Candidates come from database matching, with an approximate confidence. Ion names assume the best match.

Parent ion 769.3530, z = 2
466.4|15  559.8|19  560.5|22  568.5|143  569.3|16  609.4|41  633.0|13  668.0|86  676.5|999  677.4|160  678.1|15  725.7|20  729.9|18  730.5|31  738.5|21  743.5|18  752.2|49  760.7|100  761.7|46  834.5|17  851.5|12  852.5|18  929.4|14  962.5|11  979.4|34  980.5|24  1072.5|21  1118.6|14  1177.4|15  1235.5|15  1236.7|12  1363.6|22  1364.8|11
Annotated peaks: 568.5 y_8++, 609.4 y_4+, 676.5 y_10++, 929.4 b_8+, 979.4 y_7+, 980.5 y_7+ isotope, 1072.5 b_9+, 1363.6 b_11+, 1364.8 b_11+ isotope
Leading candidate: ADSERQNQE(me)YQR - strong, 90%
Theoretical neutral mass: 1536.6917 Da
Mass error: -0.2 ppm
Bonds covered: 6 of 11
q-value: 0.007
From protein: Keratin, type I cytoskeletal 19 (KRT19, P08727)
Organism: Homo sapiens

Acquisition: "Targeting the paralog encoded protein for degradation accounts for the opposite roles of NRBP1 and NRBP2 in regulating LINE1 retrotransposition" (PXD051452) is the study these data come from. Taxonomy: Homo sapiens. Experimental condition: strain: MCF-7; material: cells; extract: immunoprecipitate, in-gel trypsin digest. The protein sample was treated with trypsin for digestion. Expect fragment mass errors of up to 0.5 m/z.